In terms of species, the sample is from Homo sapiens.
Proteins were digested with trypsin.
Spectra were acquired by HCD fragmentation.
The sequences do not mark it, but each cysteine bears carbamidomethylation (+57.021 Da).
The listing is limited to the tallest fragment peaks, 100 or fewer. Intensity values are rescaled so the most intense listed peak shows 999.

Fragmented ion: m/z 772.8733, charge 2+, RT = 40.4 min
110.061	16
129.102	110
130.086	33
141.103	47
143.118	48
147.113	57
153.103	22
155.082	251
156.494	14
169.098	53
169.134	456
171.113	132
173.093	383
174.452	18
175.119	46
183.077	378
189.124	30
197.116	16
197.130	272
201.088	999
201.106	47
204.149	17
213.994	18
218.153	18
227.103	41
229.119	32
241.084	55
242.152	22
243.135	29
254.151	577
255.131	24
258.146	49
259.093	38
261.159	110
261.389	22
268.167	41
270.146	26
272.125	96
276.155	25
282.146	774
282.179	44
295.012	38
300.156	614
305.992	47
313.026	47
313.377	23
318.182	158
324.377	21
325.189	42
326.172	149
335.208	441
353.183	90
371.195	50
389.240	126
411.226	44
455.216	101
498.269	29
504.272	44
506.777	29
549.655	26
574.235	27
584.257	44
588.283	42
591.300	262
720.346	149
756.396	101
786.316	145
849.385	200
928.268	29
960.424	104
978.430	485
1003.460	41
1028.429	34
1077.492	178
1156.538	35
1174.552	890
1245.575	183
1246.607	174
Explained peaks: 147.113 (y1 +K), 276.155 (y2 +E), 389.240 (y3 +L), 504.272 (y4 +D), 591.300 (y5 +S), 720.346 (y6 +E), 849.385 (y7 +E), 978.430 (y8 +Q(deam)), 1077.492 (y9 +V), 1174.552 (y10 +P), 1245.575 (y11 +A), 201.088 (b2 +EA), 300.156 (b3 +V), 371.195 (b4 +A), 129.102 (y1-H2O), 130.086 (y1-NH3), 258.146 (y2-H2O), 960.424 (y8-H2O), 1156.538 (y10-H2O), 183.077 (b2-H2O), 282.146 (b3-H2O), 353.183 (b4-H2O), 173.093 (a2), 141.103 (internal AP-CO), 143.118 (internal AV-CO), 169.098 (internal AP), 169.134 (internal PV-CO), 171.113 (internal AV), 197.130 (internal PV), 229.119 (internal VQ(deam)), 241.084 (internal Q(deam)E-H2O), 242.152 (internal AVA), 243.135 (internal LE), 259.093 (internal Q(deam)E), 268.167 (internal VAP), 326.172 (internal PVQ(deam)), 455.216 (internal PVQ(deam)E), 584.257 (internal PVQ(deam)EE)
Candidate: EAVAPVQ(deam)EESDLEK (confidence 0.99)
Formula: C65H105N15O28
Theoretical neutral mass: 1543.7253 Da
Error: +4.3 ppm
Protein match: Cytoplasmic dynein 1 intermediate chain 2 (DYNC1I2, Q13409)
Protein positions: 42-55
Species: Homo sapiens
Residues the ladder does not order: E1-A2